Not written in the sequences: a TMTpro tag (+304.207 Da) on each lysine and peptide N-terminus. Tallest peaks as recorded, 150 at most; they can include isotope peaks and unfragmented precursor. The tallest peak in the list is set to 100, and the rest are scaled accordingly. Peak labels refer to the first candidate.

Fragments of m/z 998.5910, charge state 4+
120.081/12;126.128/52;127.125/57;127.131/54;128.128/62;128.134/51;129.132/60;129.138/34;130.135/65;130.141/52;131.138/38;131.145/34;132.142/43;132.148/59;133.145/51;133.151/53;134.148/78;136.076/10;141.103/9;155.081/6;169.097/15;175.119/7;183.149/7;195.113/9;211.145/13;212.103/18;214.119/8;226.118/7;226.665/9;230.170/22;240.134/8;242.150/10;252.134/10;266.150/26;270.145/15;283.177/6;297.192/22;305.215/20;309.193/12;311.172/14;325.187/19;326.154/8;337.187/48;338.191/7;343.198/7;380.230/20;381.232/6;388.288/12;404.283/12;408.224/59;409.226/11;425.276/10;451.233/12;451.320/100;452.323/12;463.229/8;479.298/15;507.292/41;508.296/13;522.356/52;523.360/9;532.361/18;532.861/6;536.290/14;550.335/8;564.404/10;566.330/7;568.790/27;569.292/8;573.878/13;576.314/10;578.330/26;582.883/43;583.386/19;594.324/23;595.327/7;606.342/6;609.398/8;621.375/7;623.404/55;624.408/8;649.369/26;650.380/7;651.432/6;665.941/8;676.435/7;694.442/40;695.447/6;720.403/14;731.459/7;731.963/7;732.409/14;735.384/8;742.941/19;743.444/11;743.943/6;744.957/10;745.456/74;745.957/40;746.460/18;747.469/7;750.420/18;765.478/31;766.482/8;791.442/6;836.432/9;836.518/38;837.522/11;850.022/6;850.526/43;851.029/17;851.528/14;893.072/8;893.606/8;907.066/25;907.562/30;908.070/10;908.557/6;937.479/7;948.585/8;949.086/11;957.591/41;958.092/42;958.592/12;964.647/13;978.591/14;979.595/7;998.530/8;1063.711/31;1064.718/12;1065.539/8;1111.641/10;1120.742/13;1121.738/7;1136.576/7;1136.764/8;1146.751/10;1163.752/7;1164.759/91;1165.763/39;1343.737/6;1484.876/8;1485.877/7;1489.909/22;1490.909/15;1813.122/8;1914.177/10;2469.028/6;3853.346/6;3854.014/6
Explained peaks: 451.320 = y1 | 522.356 = y2 | 623.404 = y3 | 694.442 = y4 | 765.478 = y5 | 836.518 = y6 | 978.591 = y8 | 1484.876 = y14 | 742.941 = y14^2 | 404.283 = b1 | 893.606 = b3 | 964.647 = b4 | 1063.711 = b5 | 532.361 = b5^2 | 1164.759 = b6 | 582.883 = b6^2 | 1489.909 = b9 | 745.456 = b9^2 | 850.526 = b11^2 | 1813.122 = b12 | 907.066 = b12^2 | 1914.177 = b13 | 957.591 = b13^2 | 676.435 = y4-H2O | 1146.751 = b6-H2O | 573.878 = b6-H2O^2 | 948.585 = b13-H2O^2 | 949.086 = b13-NH3^2 | 1136.764 = a6 | 141.103 = PA-CO internal | 155.081 = PG internal | 169.097 = PA internal | 183.149 = PL-CO internal | 195.113 = PP internal | 211.145 = PL internal | 212.103 = PGG internal | 214.119 = AAA internal | 240.134 = PAA internal | 242.150 = AAV internal | 252.134 = TPA-H2O internal | 266.150 = PPA internal | 270.145 = TPA internal | 311.172 = PAAA internal | 325.187 = PGGL internal | 326.154 = PPM internal | 337.187 = PPAA internal | 408.224 = PPAAA internal | 425.276 = PLLT internal | 507.292 = PPAAAV internal | 536.290 = PPMPL internal | 649.369 = PPMPLL internal | 305.215 = whole tag | 126.128 = reporter | 127.125 = reporter | 127.131 = reporter | 128.128 = reporter | 128.134 = reporter | 129.132 = reporter | 129.138 = reporter | 130.135 = reporter | 130.141 = reporter | 131.138 = reporter | 131.145 = reporter | 132.142 = reporter | 132.148 = reporter | 133.145 = reporter | 133.151 = reporter | 134.148 = reporter | 338.191 = PPAA internal M+1 | 409.226 = PPAAA internal M+1 | 452.323 = y1 M+1 | 508.296 = PPAAAV internal M+1 | 523.360 = y2 M+1 | 532.861 = b5^2 M+1 | 583.386 = b6^2 M+1 | 624.408 = y3 M+1 | 695.447 = y4 M+1 | 743.444 = y14^2 M+1 | 743.943 = y14^2 M+2 | 745.957 = b9^2 M+1 | 746.460 = b9^2 M+2 | 766.482 = y5 M+1 | 837.522 = y6 M+1 | 851.029 = b11^2 M+1 | 851.528 = b11^2 M+2 | 907.562 = b12^2 M+1 | 908.070 = b12^2 M+2 | 958.092 = b13^2 M+1 | 958.592 = b13^2 M+2 | 979.595 = y8 M+1 | 1064.718 = b5 M+1 | 1165.763 = b6 M+1 | 1485.877 = y14 M+1 | 1490.909 = b9 M+1
Best candidate: VGKAVTPPMPLLTPATPGGLPPAAAVAAAAATAK, near certain, 99%
Error: -4.4 ppm; Bond coverage: 17 of 33; Protein match: Poly(U)-binding-splicing factor PUF60 (PUF60, Q9UHX1); Residues: 299-332; Protein's organism: Homo sapiens; Observed mass: 3990.335 Da; Order not fixed by the main ion series: G2-K3, P7-M9, P10-L11, P14-L20, P21-V26

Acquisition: The biological material was derived from Homo sapiens. Conditions of this sample: strain: LNCaP; material: nuclear lysate. Protease used: trypsin. Acquired on Orbitrap Exploris 480 with HCD.